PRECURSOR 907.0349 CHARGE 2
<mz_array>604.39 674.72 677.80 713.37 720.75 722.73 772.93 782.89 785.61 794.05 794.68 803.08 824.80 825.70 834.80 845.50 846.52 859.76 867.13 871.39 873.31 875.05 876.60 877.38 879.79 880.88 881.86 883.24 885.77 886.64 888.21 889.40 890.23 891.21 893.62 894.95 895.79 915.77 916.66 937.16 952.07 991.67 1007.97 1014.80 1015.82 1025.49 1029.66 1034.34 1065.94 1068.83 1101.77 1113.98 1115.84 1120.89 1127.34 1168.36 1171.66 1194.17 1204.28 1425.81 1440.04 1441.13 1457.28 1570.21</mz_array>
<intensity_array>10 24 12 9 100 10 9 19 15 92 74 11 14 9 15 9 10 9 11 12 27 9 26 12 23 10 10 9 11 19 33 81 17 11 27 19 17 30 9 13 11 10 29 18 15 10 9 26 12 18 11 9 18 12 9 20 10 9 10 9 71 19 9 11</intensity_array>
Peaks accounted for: {"674.72": "y6", "720.75": "y13++", "794.05": "y14++", "915.77": "y8", "916.66": "y8 isotope", "1014.80": "y9", "1113.98": "y10", "1440.04": "y13", "1441.13": "y13 isotope", "1570.21": "b14"}
Proposed sequence: ILFPDNVVLQGLFLPK
ID confidence: 99%
Modified residues: none; Error: +0.2 ppm; Intensity explained: 30%; Backbone bonds with an ion: 7 of 15; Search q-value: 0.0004; Protein: UBX domain-containing protein (SELMODRAFT_28301, D8T893); Order not fixed by the main ion series: P4-N6, L9-Q10, G11-L14, P15-K16

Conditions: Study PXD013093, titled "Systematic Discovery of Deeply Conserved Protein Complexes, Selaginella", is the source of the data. Organism(s): Selaginella moellendorffii. Recorded for this sample: run type: fraction series; material: green tissue; extract: native protein extract, size exclusion chromatography; fraction: SEC fraction 30. Proteins were proteolysed with trypsin. Acquisition instrument: Orbitrap Fusion Lumos. Low-resolution MS/MS; allow 0.5 m/z on fragment masses.